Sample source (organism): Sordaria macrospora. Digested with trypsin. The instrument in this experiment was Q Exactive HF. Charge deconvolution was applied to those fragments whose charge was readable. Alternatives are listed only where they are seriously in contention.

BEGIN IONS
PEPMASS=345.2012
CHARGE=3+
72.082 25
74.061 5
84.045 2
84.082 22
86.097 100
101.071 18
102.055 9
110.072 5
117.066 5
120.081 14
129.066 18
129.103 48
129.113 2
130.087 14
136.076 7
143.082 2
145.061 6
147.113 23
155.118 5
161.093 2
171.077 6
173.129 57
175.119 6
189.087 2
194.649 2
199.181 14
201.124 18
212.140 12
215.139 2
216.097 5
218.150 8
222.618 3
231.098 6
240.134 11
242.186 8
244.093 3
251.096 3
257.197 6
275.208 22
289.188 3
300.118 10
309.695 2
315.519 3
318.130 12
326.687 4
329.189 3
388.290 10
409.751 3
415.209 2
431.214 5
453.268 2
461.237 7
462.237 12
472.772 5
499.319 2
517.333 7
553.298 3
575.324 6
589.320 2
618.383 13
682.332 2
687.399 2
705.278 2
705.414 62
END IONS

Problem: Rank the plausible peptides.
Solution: AGSLSTEIKK (prob. 0.99)

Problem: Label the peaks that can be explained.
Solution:
mz,ion
147.113,y1
74.061,y1^2+
275.208,y2
388.290,y3
194.649,y3^2+
517.333,y4
618.383,y5
309.695,y5^2+
705.414,y6
409.751,y7^2+
453.268,y8^2+
129.066,b2
216.097,b3
129.103,y1-H2O
130.087,y1-NH3
257.197,y2-H2O
499.319,y4-H2O
687.399,y6-H2O
472.772,y9-H2O^2+
101.071,a2
117.066,int(GS-CO)
145.061,int(GS)
161.093,int(ST-CO)
171.077,int(ST-H2O)
173.129,int(SL-CO)
189.087,int(ST)
201.124,int(SL)
231.098,int(TE)
242.186,int(IK)
300.118,int(STE-H2O)
318.130,int(STE)
431.214,int(LSTE)
84.045,immonium E-H2O
84.082,immonium K-NH3
86.097,immonium L/I
102.055,immonium E

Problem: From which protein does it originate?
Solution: CENP-V/GFA domain-containing protein (SMACR_06573, A0A8S8ZSD7), residues 98 to 107.